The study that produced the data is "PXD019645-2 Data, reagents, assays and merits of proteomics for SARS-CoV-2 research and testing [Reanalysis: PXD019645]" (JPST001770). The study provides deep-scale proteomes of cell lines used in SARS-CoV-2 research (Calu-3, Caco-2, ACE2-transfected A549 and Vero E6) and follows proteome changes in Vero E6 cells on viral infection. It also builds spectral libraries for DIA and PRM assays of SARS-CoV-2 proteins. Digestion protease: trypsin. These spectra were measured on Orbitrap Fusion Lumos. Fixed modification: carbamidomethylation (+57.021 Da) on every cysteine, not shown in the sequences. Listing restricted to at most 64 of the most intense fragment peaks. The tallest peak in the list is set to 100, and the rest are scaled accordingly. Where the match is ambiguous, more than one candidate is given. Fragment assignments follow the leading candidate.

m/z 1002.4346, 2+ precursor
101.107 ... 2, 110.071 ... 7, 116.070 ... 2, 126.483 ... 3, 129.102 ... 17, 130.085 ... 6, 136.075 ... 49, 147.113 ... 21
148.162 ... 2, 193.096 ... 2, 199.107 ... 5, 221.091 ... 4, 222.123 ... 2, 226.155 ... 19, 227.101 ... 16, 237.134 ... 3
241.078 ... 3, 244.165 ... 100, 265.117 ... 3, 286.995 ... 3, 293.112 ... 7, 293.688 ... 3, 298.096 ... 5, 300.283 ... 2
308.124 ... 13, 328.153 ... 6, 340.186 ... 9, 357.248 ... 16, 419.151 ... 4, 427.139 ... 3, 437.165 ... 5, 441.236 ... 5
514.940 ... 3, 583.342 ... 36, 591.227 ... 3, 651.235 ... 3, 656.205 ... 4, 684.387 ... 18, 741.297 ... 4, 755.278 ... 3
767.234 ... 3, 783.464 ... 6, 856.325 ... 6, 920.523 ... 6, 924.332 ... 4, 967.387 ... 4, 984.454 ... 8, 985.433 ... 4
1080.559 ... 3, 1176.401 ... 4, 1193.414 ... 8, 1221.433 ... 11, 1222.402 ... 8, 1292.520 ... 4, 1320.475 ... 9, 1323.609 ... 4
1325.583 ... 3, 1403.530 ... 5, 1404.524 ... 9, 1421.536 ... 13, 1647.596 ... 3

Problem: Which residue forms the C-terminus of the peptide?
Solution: K (lysine).

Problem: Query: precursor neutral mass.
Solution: A neutral mass of 2002.855 Da follows from (m/z − 1.00728) × 2.

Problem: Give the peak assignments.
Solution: 147.113 = y1 +K; 244.165 = y2 +P; 357.248 = y3 +L; 583.342 = y5 +PE; 684.387 = y6 +T; 783.464 = y7 +V; 920.523 = y8 +H; 1080.559 = y9 +C; 308.124 = b3 +SGY; 437.165 = b4 +E; 924.332 = b8; 1221.433 = b10 +CH; 1320.475 = b11 +V; 1421.536 = b12 +T; 1647.596 = b14 +PE; 129.102 = y1-H2O; 130.085 = y1-NH3; 226.155 = y2-H2O; 419.151 = b4-H2O; 1403.530 = b12-H2O; 1404.524 = b12-NH3; 1193.414 = a10; 193.096 = int GY-CO; 199.107 = int TP; 221.091 = int GY; 227.101 = int PE; 237.134 = int HV; 265.117 = int YE-CO; 293.112 = int YE; 298.096 = int CH; 340.186 = int PEL; 427.139 = int ECH; 441.236 = int TPEL; 101.107 = immonium K; 110.071 = immonium H; 136.075 = immonium Y

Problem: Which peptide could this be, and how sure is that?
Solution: SGYEEDNECHVTPELPK
Probability correct: 99%
Alternative assignments: none

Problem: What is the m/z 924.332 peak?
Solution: The peak at m/z 924.332 is assigned to b8, which represents the first 8 residues (SGYEEDNE), charge 1+.

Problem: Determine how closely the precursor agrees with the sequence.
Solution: Calc. m/z 1002.4362, error -1.6 ppm.

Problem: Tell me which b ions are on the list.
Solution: b3, b4, b8, b10, b11, b12 and b14.

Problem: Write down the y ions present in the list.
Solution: y1, y2, y3, y5, y6, y7, y8 and y9.